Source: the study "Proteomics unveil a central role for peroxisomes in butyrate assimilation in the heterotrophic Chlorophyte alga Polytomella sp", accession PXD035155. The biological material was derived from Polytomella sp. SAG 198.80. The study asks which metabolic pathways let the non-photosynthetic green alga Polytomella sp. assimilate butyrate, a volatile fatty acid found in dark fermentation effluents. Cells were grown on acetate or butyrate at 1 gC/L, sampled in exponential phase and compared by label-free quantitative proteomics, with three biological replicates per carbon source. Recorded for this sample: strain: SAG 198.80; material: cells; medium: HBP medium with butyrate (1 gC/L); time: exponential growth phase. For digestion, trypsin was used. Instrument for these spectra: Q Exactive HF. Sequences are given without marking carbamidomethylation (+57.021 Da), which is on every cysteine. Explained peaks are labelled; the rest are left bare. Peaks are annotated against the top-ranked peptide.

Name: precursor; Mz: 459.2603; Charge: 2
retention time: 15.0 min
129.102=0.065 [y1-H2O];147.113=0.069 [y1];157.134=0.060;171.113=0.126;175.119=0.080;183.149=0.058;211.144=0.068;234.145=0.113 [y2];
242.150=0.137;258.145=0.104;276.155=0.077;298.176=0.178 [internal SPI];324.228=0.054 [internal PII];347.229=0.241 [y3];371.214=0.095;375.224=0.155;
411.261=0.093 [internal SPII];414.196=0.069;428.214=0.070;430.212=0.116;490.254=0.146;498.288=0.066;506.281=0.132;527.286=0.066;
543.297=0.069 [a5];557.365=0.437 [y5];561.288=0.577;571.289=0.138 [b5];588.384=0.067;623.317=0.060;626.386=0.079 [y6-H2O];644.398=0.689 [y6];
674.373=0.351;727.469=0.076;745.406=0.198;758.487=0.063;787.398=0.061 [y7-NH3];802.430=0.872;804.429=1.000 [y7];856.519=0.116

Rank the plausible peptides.
ICSPIISK [99%]

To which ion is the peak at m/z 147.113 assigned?
The peak at m/z 147.113 belongs to y1, i.e. the last residue (K), charge 1+.

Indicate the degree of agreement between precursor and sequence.
Since the calculated m/z is 459.2599, the error works out to +0.9 ppm.